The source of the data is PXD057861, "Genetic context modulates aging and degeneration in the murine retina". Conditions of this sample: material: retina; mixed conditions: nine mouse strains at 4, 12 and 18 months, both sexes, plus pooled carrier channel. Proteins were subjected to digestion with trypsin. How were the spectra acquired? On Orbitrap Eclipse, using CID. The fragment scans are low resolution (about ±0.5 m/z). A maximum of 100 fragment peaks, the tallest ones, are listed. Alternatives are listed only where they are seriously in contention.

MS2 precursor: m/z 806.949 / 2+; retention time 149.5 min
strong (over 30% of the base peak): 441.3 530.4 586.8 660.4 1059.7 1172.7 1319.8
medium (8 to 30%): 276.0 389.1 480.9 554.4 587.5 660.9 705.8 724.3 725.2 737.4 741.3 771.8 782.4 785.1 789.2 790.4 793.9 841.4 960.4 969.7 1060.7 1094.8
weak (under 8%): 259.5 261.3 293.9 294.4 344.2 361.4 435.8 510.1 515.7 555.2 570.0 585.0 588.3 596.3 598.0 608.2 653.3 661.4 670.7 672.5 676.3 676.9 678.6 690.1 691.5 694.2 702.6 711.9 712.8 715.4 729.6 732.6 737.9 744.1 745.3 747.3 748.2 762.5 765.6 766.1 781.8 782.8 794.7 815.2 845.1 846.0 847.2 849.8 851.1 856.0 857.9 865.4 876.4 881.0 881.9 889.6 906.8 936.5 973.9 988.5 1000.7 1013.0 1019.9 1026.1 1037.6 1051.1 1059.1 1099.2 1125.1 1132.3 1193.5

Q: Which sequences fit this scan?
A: [TMTpro]-VQEADLVIFQF 0.99

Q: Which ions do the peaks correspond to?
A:
* 441.3 = y3
* 554.4 = y4
* 715.4 = b4-NH3
* 960.4 = b6
* 1059.7 = b7
* 1060.7 = b7 13C
* 1172.7 = b8
* 1319.8 = b9

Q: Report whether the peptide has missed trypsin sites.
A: No, none.